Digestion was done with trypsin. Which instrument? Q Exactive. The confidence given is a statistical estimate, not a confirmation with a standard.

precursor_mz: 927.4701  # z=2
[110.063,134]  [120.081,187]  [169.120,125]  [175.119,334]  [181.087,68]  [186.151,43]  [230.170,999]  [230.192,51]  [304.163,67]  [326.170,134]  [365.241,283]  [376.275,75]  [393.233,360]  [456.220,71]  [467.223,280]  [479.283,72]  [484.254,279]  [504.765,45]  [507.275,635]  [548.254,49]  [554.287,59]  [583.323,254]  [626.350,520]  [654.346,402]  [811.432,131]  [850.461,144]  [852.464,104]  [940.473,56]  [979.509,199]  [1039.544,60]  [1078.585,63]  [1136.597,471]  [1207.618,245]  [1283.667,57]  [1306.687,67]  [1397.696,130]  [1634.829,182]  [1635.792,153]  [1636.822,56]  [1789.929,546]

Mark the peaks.
175.119 (y1), 304.163 (y2), 548.254 (y4), 393.233 (b1), 507.275 (b2), 654.346 (b3), 850.461 (b5), 979.509 (b6), 1078.585 (b7), 1207.618 (b8), 1306.687 (b9), 484.254 (y4-CH4SO), 583.323 (y5-CH4SO), 811.432 (y7-CH4SO), 940.473 (y8-CH4SO), 1039.544 (y9-CH4SO), 1136.597 (y10-CH4SO), 1283.667 (y11-CH4SO), 1397.696 (y12-CH4SO), 365.241 (a1), 479.283 (a2), 626.350 (a3), 326.170 (int(PVE)), 120.081 (F immonium), 230.170 (tag ion)

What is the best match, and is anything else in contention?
{"[TMT6plex]-YNFPVEVEVPM[Oxidation]ER": "almost certain"}

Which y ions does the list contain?
y1, y2 and y4.

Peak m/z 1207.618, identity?
Ion: b8. m/z: 1207.618. Corresponds to the first 8 residues (YNFPVEVE), charge 1+.

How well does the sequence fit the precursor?
The theoretical m/z is 927.4689, which gives an error of +1.3 ppm.